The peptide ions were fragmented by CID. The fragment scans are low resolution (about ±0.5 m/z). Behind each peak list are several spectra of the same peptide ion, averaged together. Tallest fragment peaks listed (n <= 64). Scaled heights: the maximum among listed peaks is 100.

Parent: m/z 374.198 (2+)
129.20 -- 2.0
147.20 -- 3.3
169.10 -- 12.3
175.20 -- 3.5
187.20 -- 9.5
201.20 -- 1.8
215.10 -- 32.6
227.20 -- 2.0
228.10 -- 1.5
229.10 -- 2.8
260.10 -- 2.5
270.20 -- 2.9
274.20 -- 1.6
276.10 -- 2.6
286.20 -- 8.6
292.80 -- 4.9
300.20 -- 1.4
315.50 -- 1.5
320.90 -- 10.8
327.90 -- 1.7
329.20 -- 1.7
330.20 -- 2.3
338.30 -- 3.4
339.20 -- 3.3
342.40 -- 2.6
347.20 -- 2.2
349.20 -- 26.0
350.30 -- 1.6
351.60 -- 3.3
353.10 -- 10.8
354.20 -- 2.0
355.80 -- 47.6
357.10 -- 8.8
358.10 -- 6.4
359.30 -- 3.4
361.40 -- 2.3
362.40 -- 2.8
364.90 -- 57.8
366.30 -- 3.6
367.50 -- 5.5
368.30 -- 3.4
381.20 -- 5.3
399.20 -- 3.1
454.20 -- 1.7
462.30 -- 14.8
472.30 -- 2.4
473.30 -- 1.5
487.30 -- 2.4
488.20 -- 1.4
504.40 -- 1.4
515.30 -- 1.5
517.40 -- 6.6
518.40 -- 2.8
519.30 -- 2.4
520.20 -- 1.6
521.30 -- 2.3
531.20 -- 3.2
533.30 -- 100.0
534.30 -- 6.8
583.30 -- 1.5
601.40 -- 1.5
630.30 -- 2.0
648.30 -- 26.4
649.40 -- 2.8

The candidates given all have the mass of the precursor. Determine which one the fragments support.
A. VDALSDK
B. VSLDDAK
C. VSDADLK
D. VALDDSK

Candidate A.

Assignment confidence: almost certain
What each peak is: 147.20: y(1) +K, 349.20: y(3) +SD, 462.30: y(4) +L, 533.30: y(5) +A, 648.30: y(6) +D, 215.10: b(2) +VD, 286.20: b(3) +A, 399.20: b(4) +L, 630.30: y(6)-H2O, 381.20: b(4)-H2O, 187.20: a(2), 364.90: precursor-H2O^2, 350.30: y(3) isotope, 534.30: y(5) isotope, 649.40: y(6) isotope